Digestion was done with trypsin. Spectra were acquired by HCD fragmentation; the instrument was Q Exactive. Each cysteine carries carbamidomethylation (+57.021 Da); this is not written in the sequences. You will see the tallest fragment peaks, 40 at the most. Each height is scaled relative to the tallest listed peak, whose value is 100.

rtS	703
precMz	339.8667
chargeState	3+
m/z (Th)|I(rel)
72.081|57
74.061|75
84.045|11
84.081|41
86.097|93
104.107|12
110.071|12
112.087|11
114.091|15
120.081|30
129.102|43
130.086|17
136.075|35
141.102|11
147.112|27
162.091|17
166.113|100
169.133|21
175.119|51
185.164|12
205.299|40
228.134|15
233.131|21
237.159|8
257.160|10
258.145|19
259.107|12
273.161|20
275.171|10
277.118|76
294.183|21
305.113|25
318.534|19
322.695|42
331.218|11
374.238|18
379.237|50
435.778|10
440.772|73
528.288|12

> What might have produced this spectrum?
M[Oxidation]ILVVDRR 99%

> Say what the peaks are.
immonium V	72.081
immonium L/I	86.097
immonium R-NH3	112.087
y2(2+)	166.113
y1	175.119
a2	233.131
y4(2+)	273.161
parent-CH4SO(3+)	318.534
y5(2+)	322.695
y2	331.218
y6(2+)	379.237
y7(2+)	435.778
y4-NH3	528.288

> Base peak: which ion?
m/z 166.113 is y2(2+): the last 2 residues (RR), charge 2+.